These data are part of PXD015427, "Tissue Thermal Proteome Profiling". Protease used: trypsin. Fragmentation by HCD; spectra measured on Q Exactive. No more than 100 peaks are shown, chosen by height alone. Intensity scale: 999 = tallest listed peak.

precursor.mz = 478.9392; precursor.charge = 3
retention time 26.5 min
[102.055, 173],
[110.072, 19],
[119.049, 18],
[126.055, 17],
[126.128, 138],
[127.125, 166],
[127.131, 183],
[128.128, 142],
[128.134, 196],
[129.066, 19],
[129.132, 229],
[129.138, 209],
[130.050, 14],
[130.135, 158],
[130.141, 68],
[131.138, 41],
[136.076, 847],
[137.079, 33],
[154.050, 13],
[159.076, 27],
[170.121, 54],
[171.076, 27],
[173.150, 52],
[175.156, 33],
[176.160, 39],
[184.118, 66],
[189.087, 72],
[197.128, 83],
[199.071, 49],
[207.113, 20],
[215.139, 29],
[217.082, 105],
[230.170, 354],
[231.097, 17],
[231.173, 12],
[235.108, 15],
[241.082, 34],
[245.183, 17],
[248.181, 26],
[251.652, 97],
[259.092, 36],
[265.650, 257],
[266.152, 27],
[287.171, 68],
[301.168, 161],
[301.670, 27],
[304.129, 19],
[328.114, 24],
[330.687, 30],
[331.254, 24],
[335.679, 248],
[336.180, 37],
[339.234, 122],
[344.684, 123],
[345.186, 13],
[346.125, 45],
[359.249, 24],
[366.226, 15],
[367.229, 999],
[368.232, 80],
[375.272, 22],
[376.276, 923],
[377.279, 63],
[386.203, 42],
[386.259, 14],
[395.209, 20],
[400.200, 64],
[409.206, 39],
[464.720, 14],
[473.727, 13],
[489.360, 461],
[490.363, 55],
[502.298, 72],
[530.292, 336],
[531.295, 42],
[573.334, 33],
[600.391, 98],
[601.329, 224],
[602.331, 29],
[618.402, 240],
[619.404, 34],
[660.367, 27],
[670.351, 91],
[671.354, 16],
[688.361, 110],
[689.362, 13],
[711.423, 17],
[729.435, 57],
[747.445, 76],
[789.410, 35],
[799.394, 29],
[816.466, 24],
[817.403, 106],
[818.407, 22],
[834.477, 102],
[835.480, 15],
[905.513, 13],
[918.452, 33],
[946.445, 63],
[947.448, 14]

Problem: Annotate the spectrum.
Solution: 376.276 y(1); 489.360 y(2); 245.183 y(2)^2+; 618.402 y(3); 747.445 y(4); 834.477 y(5); 905.513 y(6); 367.229 b(1); 184.118 b(1)^2+; 530.292 b(2); 265.650 b(2)^2+; 601.329 b(3); 301.168 b(3)^2+; 688.361 b(4); 344.684 b(4)^2+; 817.403 b(5); 409.206 b(5)^2+; 946.445 b(6); 473.727 b(6)^2+; 359.249 y(1)-NH3; 600.391 y(3)-H2O; 729.435 y(4)-H2O; 816.466 y(5)-H2O; 670.351 b(4)-H2O; 335.679 b(4)-H2O^2+; 799.394 b(5)-H2O; 400.200 b(5)-H2O^2+; 464.720 b(6)-H2O^2+; 339.234 a(1); 502.298 a(2); 573.334 a(3); 660.367 a(4); 789.410 a(5); 918.452 a(6); 159.076 int. AS; 189.087 int. SE-CO; 199.071 int. SE-H2O; 207.113 int. YA-CO; 217.082 int. SE; 231.097 int. EE-CO; 235.108 int. YA; 241.082 int. EE-H2O; 259.092 int. EE; 328.114 int. SEE-H2O; 346.125 int. SEE; 102.055 imm E; 110.072 imm H; 136.076 imm Y; 230.170 whole tag; 126.128 reporter ion; 127.125 reporter ion; 127.131 reporter ion; 128.128 reporter ion; 128.134 reporter ion; 129.132 reporter ion; 129.138 reporter ion; 130.135 reporter ion; 130.141 reporter ion; 131.138 reporter ion; 137.079 imm Y M+1; 231.173 whole tag M+1; 266.152 b(2)^2+ M+1; 301.670 b(3)^2+ M+1; 336.180 b(4)-H2O^2+ M+1; 345.186 b(4)^2+ M+1; 368.232 b(1) M+1; 377.279 y(1) M+1; 490.363 y(2) M+1; 531.295 b(2) M+1; 602.331 b(3) M+1; 619.404 y(3) M+1; 671.354 b(4)-H2O M+1; 689.362 b(4) M+1; 818.407 b(5) M+1; 835.480 y(5) M+1; 947.448 b(6) M+1

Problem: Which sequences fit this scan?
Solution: (+229.16)-HYASEEIK(+229.16) (almost certain)

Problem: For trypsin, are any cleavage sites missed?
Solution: None were missed.

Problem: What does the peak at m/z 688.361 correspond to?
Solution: m/z 688.361 is identified as b(4), representing the first 4 residues (HYAS), charge 1+.

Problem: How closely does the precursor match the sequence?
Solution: From the calculated m/z, 478.9380, an error of +2.6 ppm follows.

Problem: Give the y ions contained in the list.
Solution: y1, y2, y3, y4, y5 and y6.